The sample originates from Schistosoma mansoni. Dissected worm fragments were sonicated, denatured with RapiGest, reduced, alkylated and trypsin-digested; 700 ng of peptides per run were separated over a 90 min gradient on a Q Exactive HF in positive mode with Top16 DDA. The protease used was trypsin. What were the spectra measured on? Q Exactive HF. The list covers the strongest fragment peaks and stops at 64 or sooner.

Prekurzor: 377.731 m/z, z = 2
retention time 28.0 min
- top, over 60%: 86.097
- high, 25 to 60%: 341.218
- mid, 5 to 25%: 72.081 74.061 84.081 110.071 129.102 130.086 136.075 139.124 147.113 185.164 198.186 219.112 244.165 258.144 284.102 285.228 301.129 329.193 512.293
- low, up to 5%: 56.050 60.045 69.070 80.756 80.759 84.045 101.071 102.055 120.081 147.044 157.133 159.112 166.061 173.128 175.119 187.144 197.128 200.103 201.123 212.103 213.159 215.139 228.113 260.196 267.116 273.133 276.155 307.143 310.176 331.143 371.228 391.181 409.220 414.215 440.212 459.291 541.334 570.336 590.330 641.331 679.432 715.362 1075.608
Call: IALQPGR - 75%
Neutral mass: 753.447 Da
Peak identities: 86.097: immonium L/I, 329.193: y3, 175.119: y1, 101.071: immonium Q, 84.045: immonium Q-NH3, 157.133: a2, 570.336: y5